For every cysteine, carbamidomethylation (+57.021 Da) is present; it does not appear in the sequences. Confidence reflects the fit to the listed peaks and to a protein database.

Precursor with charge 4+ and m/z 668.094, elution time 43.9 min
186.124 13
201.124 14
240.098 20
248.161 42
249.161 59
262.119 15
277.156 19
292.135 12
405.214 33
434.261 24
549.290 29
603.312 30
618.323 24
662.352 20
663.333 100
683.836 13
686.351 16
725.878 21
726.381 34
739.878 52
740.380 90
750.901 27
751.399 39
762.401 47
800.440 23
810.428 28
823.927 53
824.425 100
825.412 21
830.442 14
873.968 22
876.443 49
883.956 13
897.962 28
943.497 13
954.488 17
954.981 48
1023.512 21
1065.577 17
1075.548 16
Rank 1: LYQMEKDGRLPFPAFNVNDSVTK
Estimated confidence: probable
Alternative assignments: nothing close
Mods: none; Molecular formula: C120H185N31O36S; Cleavages seen: 10 of 22; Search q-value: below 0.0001; Neutral mass: 2668.347 Da
Peaks accounted for:
186.124 13 n/a
201.124 14 internal VT
240.098 20 n/a
248.161 42 y2
249.161 59 a2
262.119 15 internal FN
277.156 19 b2
292.135 12 n/a
405.214 33 b3
434.261 24 y4
549.290 29 y5
603.312 30 n/a
618.323 24 n/a
662.352 20 n/a
663.333 100 y6
683.836 13 n/a
686.351 16 n/a
725.878 21 n/a
726.381 34 n/a
739.878 52 b12++
740.380 90 b12++ isotope
750.901 27 n/a
751.399 39 n/a
762.401 47 y7
800.440 23 n/a
810.428 28 n/a
823.927 53 b14++
824.425 100 b14++ isotope
825.412 21 n/a
830.442 14 n/a
873.968 22 n/a
876.443 49 y8
883.956 13 n/a
897.962 28 n/a
943.497 13 n/a
954.488 17 b16++
954.981 48 n/a
1023.512 21 y9
1065.577 17 n/a
1075.548 16 n/a

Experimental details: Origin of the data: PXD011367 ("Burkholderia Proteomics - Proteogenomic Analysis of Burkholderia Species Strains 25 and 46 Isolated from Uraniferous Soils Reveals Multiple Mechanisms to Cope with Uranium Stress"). The origin of the sample is Burkholderia sp. H5.7(2011). Conditions of this sample: strain: SRS-46; genome: SAMN08567954; material: cells; treatment: untreated (no uranium); dose: 0 µM uranium; time: 1 day; medium: 4 M medium with 0.04% yeast extract. Cleavage enzyme: trypsin. The peptides were measured on Q Exactive.